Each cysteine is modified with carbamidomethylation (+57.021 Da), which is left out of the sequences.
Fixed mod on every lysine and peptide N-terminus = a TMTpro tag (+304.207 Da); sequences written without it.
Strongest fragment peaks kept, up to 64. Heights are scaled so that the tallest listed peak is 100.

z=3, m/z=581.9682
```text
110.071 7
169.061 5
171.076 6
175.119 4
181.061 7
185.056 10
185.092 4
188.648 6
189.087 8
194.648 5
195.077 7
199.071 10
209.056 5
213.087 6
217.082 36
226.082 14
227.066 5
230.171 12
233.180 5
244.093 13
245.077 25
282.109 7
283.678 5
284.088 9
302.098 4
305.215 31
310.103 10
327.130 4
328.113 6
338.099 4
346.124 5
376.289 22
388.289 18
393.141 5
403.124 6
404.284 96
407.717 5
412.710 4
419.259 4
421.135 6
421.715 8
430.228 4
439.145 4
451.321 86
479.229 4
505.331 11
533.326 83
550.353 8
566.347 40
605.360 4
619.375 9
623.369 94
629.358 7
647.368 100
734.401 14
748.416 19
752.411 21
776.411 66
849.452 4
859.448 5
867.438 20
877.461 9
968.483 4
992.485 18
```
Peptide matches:
  VENETDEGDK (firm)
Chemical formula: C60[13C]14H120N14[15N]4O29
Theoretical neutral mass: 1742.8820 Da
Error: +0.5 ppm
Precursor neutral mass: 1742.883 Da
Residues the ladder does not order: none
Identified fragments:
189.087,TD-CO internal
199.071,TD-H2O internal
217.082,TD internal
226.082,EN-H2O internal
227.066,DE-H2O internal
244.093,EN internal
245.077,DE internal
283.678,y2++
284.088,DEG-H2O internal
302.098,DEG internal
305.215,intact tag
328.113,ETD-H2O internal
346.124,ETD internal
376.289,a1
404.284,b1
451.321,y1
505.331,a2
533.326,b2
566.347,y2
605.360,y3-H2O
619.375,a3
623.369,y3
629.358,b3-H2O
647.368,b3
734.401,y4-H2O
748.416,a4
752.411,y4
776.411,b4
859.448,b5-H2O
867.438,y5
877.461,b5
968.483,y6
992.485,b6

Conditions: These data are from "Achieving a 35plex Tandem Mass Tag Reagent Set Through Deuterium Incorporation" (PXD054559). Material from Homo sapiens was analysed. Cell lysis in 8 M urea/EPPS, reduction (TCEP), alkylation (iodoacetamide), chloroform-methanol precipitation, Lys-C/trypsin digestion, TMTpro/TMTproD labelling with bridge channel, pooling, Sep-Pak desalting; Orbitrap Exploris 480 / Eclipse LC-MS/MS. Conditions of this sample: material: cells. The digestion used trypsin. Method used for fragmentation: HCD.